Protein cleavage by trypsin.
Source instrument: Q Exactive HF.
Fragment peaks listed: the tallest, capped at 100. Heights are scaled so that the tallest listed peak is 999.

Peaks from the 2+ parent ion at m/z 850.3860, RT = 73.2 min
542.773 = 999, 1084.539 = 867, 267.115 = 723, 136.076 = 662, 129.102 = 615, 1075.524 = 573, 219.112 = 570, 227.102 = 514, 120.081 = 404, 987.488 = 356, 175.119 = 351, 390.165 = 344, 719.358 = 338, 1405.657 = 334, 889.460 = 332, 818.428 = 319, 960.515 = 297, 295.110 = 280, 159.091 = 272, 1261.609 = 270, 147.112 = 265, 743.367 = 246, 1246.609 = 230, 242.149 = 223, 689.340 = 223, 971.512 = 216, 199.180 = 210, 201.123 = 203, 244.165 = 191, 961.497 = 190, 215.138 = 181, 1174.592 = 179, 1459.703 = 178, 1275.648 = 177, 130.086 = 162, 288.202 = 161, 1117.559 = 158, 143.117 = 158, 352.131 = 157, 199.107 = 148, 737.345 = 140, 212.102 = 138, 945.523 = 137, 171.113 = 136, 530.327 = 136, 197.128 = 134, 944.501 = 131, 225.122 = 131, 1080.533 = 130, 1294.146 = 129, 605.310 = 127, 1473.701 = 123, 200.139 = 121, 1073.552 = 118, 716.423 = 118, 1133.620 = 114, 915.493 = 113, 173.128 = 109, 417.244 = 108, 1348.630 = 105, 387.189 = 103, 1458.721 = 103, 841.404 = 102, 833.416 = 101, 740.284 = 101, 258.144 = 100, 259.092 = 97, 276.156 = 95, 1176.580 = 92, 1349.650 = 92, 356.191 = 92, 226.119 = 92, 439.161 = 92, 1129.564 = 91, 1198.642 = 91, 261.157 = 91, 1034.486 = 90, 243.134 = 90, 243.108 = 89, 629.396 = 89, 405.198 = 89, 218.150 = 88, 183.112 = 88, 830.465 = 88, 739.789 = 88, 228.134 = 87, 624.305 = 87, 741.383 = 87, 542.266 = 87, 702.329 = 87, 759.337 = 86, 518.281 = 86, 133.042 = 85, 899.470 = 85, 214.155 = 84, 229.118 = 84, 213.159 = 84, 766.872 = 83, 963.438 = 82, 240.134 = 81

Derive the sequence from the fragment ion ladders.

Precursor (2+) at m/z 850.3860: neutral mass 1698.757 Da.

Reading the y ions from the C-terminus, with water plus a proton (19.018) as the start:
y1 147.112: +128.094 = K
y2 276.156: +129.044 = E
y3 405.198: +129.042 = E
y4 518.281: +113.083 = L/I
y5 605.310: +87.029 = S
y6 719.358: +114.048 = N
y7 818.428: +99.070 = V
y8 889.460: +71.032 = A
y9 960.515: +71.055 = A
y10 1075.524: +115.009 = D
y11 1261.609: +186.085 = W
y12 1348.630: +87.021 = S
y13 1405.657: +57.027 = G
Subtracting the last y ion from MH+: 294.11 = a gap that may be F + M(+15.99), or M + Y (this step gives no order)

b series, read from the N-terminus, starting from a proton (1.007):
b2 295.110: +294.103 = a gap that may be F + M(+15.99), or M + Y (this step gives no order)
b3 352.131: +57.021 = G
b4 439.161: +87.030 = S
b6 740.284: +301.123 = a gap that may be D + W (this step gives no order)

These singly charged ions give only part of the sequence: [294.103 Da]GSWDAAVNSLEEK. I and L are not distinguished.

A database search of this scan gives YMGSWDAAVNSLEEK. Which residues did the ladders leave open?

YM weighs 294.104, for the gap of 294.103.
Calculated mass 1698.756 Da; observed 1698.757 Da.

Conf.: confident, 99%
Peak assignments: 129.102 -> y1-H2O; 130.086 -> y1-NH3; 136.076 -> imm(Y); 147.112 -> y1; 159.091 -> imm(W); 242.149 -> int. AAV; 258.144 -> y2-H2O; 267.115 -> a2; 276.156 -> y2; 295.110 -> b2; 352.131 -> b3; 356.191 -> int. AAVN; 387.189 -> y3-H2O; 405.198 -> y3; 439.161 -> b4; 518.281 -> y4; 605.310 -> y5; 702.329 -> y6-NH3; 719.358 -> y6; 740.284 -> b6; 818.428 -> y7; 889.460 -> y8; 960.515 -> y9; 1075.524 -> y10; 1261.609 -> y11; 1348.630 -> y12; 1405.657 -> y13